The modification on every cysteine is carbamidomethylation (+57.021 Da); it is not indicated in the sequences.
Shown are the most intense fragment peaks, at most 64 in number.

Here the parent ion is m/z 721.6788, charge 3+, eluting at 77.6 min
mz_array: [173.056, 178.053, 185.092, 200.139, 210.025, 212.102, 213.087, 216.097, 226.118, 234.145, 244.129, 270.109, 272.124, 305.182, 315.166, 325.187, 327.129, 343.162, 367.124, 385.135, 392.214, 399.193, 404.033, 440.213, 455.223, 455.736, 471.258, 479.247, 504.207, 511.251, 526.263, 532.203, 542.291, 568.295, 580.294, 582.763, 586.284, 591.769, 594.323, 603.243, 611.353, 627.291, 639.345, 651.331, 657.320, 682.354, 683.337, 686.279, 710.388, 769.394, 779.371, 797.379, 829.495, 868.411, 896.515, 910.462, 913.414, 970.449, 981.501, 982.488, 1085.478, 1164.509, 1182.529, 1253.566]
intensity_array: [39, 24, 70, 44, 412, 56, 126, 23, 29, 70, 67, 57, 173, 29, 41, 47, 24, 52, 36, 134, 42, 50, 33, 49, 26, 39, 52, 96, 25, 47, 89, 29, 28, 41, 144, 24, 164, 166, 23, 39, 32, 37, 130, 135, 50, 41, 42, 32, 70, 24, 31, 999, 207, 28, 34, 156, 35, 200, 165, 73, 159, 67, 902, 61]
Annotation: 173.056 b2, 185.092 DP-CO internal, 200.139 AK internal, 212.102 PN internal, 213.087 DP internal, 234.145 y2, 244.129 a3, 270.109 PN(deam)G internal, 272.124 b3, 305.182 y3, 315.166 a4, 325.187 PNI internal, 327.129 DPN internal, 343.162 b4, 385.135 PN(deam)GD internal, 392.214 y4, 399.193 b8²⁺, 440.213 DPNI internal, 455.223 KDPN internal, 455.736 b9²⁺, 471.258 b5, 479.247 y5, 532.203 PN(deam)GDF internal, 580.294 y6, 582.763 y12-H2O²⁺, 586.284 b6, 591.769 y12²⁺, 603.243 PN(deam)GDFA internal, 627.291 y13²⁺, 651.331 y7, 683.337 b7, 779.371 b8-H2O, 797.379 b8, 910.462 b9, 970.449 y10, 981.501 b10, 1085.478 y11, 1164.509 y12-H2O, 1182.529 y12, 1253.566 y13
Proposed sequence: DGVAKDPNIAPN(deam)GDFATSSASK
Probability: 99%
Modifications: deamidation on N12 | Precursor mass error: +0.8 ppm | Intensity explained: 76% | Cleavages seen: 17 of 21 | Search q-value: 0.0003 | Protein's organism: Leishmania tarentolae | Measured neutral mass: 2162.015 Da

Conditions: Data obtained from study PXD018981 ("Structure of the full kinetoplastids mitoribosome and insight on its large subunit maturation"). The study covers Leishmania tarentolae and Trypanosoma cruzi cruzi. Proteins were cut into peptides with trypsin. The mass spectrometer used was Q Exactive, with HCD as the fragmentation method.